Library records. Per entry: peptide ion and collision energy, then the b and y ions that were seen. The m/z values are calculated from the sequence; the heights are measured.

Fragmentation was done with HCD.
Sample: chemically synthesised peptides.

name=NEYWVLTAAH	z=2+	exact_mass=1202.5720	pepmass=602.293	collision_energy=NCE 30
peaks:
peak_mz 244.093, height 100, id b2
peak_mz 407.156, height 97, id b3
peak_mz 797.430, height 76, id y7
peak_mz 611.351, height 75, id y6
peak_mz 512.283, height 71, id y5
peak_mz 156.077, height 52, id y1
peak_mz 960.494, height 49, id y8
peak_mz 399.199, height 43, id y4
peak_mz 227.114, height 28, id y2
peak_mz 298.151, height 26, id y3
peak_mz 593.235, height 11, id b4
peak_mz 692.304, height 5, id b5

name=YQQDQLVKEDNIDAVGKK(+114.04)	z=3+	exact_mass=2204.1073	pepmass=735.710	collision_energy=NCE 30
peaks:
peak_mz 731.405, height 100, id y6
peak_mz 446.272, height 95, id y3
peak_mz 292.129, height 65, id b2
peak_mz 957.500, height 47, id y16++
peak_mz 616.378, height 44, id y5
peak_mz 545.341, height 41, id y4
peak_mz 261.156, height 32, id y1
peak_mz 389.251, height 27, id y2
peak_mz 893.471, height 24, id y15++
peak_mz 665.852, height 20, id y11++
peak_mz 844.489, height 17, id y7
peak_mz 715.386, height 16, id y12++
peak_mz 835.957, height 14, id y14++
peak_mz 681.320, height 11, id b11++
peak_mz 624.299, height 10, id b10++
peak_mz 771.928, height 10, id y13++
peak_mz 1330.696, height 10, id y11
peak_mz 875.426, height 9, id b7
peak_mz 420.188, height 8, id b3
peak_mz 535.215, height 8, id b4
peak_mz 776.357, height 8, id b6
peak_mz 1202.601, height 8, id y10
peak_mz 1073.559, height 7, id y9
peak_mz 663.273, height 6, id b5
peak_mz 1361.633, height 5, id b11
peak_mz 131.081, height 3, id y1++

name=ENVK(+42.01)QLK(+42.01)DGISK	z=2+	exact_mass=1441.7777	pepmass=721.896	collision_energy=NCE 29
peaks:
peak_mz 930.525, height 100, id y8
peak_mz 802.467, height 86, id y7
peak_mz 1100.631, height 84, id y9
peak_mz 689.383, height 72, id y6
peak_mz 244.093, height 55, id b2
peak_mz 234.145, height 47, id y2
peak_mz 519.277, height 46, id y5
peak_mz 550.819, height 38, id y9++
peak_mz 404.250, height 32, id y4
peak_mz 600.353, height 21, id y10++
peak_mz 1199.699, height 19, id y10
peak_mz 343.161, height 18, id b3
peak_mz 147.113, height 12, id y1
peak_mz 513.267, height 11, id b4
peak_mz 754.409, height 9, id b6
peak_mz 641.325, height 7, id b5
peak_mz 347.229, height 5, id y3
peak_mz 924.515, height 4, id b7
peak_mz 520.275, height 2, id b8++
peak_mz 657.375, height 2, id y11++
peak_mz 1096.563, height 2, id b9
peak_mz 1209.647, height 2, id b10

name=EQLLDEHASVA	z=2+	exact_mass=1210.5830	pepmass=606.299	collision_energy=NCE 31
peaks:
peak_mz 258.108, height 100, id b2
peak_mz 841.405, height 61, id y8
peak_mz 728.321, height 59, id y7
peak_mz 954.489, height 50, id y9
peak_mz 484.251, height 23, id y5
peak_mz 189.123, height 22, id y2
peak_mz 371.193, height 22, id b3
peak_mz 613.294, height 15, id y6
peak_mz 1023.474, height 9, id b9
peak_mz 541.777, height 3, id y10++

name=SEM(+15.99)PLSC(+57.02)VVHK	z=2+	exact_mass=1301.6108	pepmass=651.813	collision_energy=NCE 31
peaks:
peak_mz 939.508, height 100, id y8
peak_mz 729.371, height 26, id y6
peak_mz 217.082, height 25, id b2
peak_mz 364.117, height 23, id b3
peak_mz 543.775, height 23, id y9++
peak_mz 284.172, height 17, id y2
peak_mz 147.113, height 11, id y1
peak_mz 470.258, height 11, id y8++
peak_mz 642.339, height 8, id y5
peak_mz 842.455, height 7, id y7
peak_mz 383.240, height 6, id y3
peak_mz 1086.543, height 5, id y9
peak_mz 482.309, height 3, id y4
peak_mz 421.731, height 2, id y7++
peak_mz 461.170, height 2, id b4

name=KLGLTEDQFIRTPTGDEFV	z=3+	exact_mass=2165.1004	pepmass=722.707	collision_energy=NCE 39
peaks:
peak_mz 265.155, height 100, id y2
peak_mz 118.086, height 96, id y1
peak_mz 886.963, height 51, id b16++
peak_mz 757.409, height 31, id b7
peak_mz 242.186, height 24, id b2
peak_mz 412.292, height 22, id b4
peak_mz 299.208, height 16, id b3
peak_mz 642.382, height 14, id b6
peak_mz 885.468, height 14, id b8
peak_mz 651.364, height 12, id b11++
peak_mz 951.484, height 12, id b17++
peak_mz 513.340, height 10, id b5
peak_mz 1032.536, height 8, id b9
peak_mz 701.888, height 6, id b12++
peak_mz 800.938, height 6, id b14++
peak_mz 1134.579, height 6, id y10
peak_mz 829.449, height 4, id b15++
peak_mz 1301.721, height 4, id b11
peak_mz 764.346, height 2, id y7

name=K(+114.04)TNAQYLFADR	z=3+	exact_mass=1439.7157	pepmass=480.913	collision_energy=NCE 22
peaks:
peak_mz 508.251, height 100, id y4
peak_mz 820.395, height 41, id b6
peak_mz 657.331, height 39, id b5
peak_mz 621.336, height 34, id y5
peak_mz 784.399, height 24, id y6
peak_mz 361.183, height 22, id y3
peak_mz 410.701, height 12, id b6++
peak_mz 254.629, height 9, id y4++
peak_mz 529.273, height 9, id b4
peak_mz 311.171, height 8, id y5++
peak_mz 329.169, height 8, id b5++
peak_mz 933.479, height 7, id b7
peak_mz 458.236, height 5, id b3
peak_mz 467.243, height 5, id b7++
peak_mz 265.140, height 4, id b4++
peak_mz 175.119, height 3, id y1
peak_mz 290.146, height 3, id y2
peak_mz 392.703, height 3, id y6++

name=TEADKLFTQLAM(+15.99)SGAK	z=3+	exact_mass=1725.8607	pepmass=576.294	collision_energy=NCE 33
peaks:
peak_mz 231.098, height 100, id b2
peak_mz 580.276, height 63, id y6
peak_mz 693.360, height 47, id y7
peak_mz 748.893, height 47, id y14++
peak_mz 1069.535, height 25, id y10
peak_mz 509.239, height 24, id y5
peak_mz 922.466, height 24, id y9
peak_mz 362.203, height 23, id y4
peak_mz 545.257, height 22, id b5
peak_mz 147.113, height 18, id y1
peak_mz 821.419, height 18, id y8
peak_mz 658.341, height 15, id b6
peak_mz 805.409, height 14, id b7
peak_mz 655.860, height 11, id y12++
peak_mz 1182.619, height 10, id y11
peak_mz 813.414, height 8, id y15++
peak_mz 275.171, height 7, id y3
peak_mz 713.374, height 7, id y13++
peak_mz 302.135, height 6, id b3
peak_mz 1034.515, height 6, id b9
peak_mz 218.150, height 5, id y2
peak_mz 906.457, height 5, id b8
peak_mz 347.184, height 4, id y7++
peak_mz 517.761, height 4, id b9++
peak_mz 290.642, height 3, id y6++
peak_mz 417.162, height 3, id b4
peak_mz 403.208, height 2, id b7++
peak_mz 453.732, height 2, id b8++
peak_mz 273.132, height 1, id b5++
peak_mz 461.737, height 1, id y9++
peak_mz 574.303, height 1, id b10++

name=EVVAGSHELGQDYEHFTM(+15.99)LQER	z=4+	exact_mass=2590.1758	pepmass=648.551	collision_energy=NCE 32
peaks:
peak_mz 755.339, height 100, id y19+++
peak_mz 788.362, height 62, id y20+++
peak_mz 731.660, height 41, id y18+++
peak_mz 835.367, height 30, id y13++
peak_mz 891.909, height 29, id y14++
peak_mz 229.118, height 28, id b2
peak_mz 793.387, height 27, id y6
peak_mz 940.456, height 25, id y7
peak_mz 539.261, height 24, id y8++
peak_mz 683.643, height 24, id y16+++
peak_mz 685.314, height 18, id y10++
peak_mz 175.119, height 16, id y1
peak_mz 956.431, height 16, id y15++
peak_mz 742.827, height 12, id y11++
peak_mz 712.653, height 10, id y17+++
peak_mz 1077.515, height 9, id y8
peak_mz 545.304, height 8, id y4
peak_mz 692.340, height 8, id y5
peak_mz 1024.960, height 8, id y16++
peak_mz 432.220, height 7, id y3
peak_mz 304.162, height 5, id y2
peak_mz 806.857, height 4, id y12++
peak_mz 826.371, height 4, id b15++
peak_mz 328.187, height 3, id b3
peak_mz 603.782, height 3, id y9++
peak_mz 720.662, height 3, id b19+++
peak_mz 1206.557, height 3, id y9
peak_mz 680.336, height 2, id b7
peak_mz 950.429, height 2, id b17++
peak_mz 1369.620, height 2, id y10

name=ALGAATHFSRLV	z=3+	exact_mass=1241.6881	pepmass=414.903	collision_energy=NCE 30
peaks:
peak_mz 529.791, height 100, id y10++
peak_mz 621.372, height 72, id y5
peak_mz 379.719, height 63, id y6++
peak_mz 758.431, height 49, id y6
peak_mz 474.303, height 28, id y4
peak_mz 465.761, height 26, id y8++
peak_mz 185.128, height 24, id b2
peak_mz 430.243, height 24, id y7++
peak_mz 859.478, height 19, id y7
peak_mz 501.280, height 13, id y9++
peak_mz 118.086, height 11, id y1
peak_mz 586.333, height 10, id y11++
peak_mz 242.150, height 8, id b3
peak_mz 930.516, height 8, id y8
peak_mz 231.170, height 4, id y2
peak_mz 387.271, height 4, id y3

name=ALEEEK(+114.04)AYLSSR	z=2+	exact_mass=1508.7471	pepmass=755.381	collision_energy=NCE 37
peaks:
peak_mz 696.367, height 100, id y6
peak_mz 625.330, height 60, id y5
peak_mz 938.505, height 45, id y7
peak_mz 349.183, height 44, id y3
peak_mz 1067.548, height 42, id y8
peak_mz 185.128, height 41, id b2
peak_mz 462.267, height 37, id y4
peak_mz 1196.591, height 37, id y9
peak_mz 1325.633, height 29, id y10
peak_mz 175.119, height 17, id y1
peak_mz 262.151, height 11, id y2
peak_mz 314.171, height 11, id b3
peak_mz 443.214, height 6, id b4
peak_mz 469.756, height 3, id y7++
peak_mz 572.256, height 2, id b5

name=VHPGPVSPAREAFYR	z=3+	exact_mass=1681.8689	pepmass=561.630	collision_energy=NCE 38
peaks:
peak_mz 723.878, height 100, id y13++
peak_mz 237.135, height 41, id b2
peak_mz 675.352, height 19, id y12++
peak_mz 175.119, height 18, id y1
peak_mz 646.841, height 10, id y11++
peak_mz 488.262, height 8, id b5
peak_mz 548.780, height 5, id y9++
peak_mz 556.288, height 5, id y4
peak_mz 505.264, height 3, id y8++
peak_mz 587.330, height 2, id b6
peak_mz 598.315, height 2, id y10++
peak_mz 685.330, height 2, id y5
peak_mz 1009.521, height 2, id y8
peak_mz 1096.553, height 2, id y9
peak_mz 338.182, height 1, id y2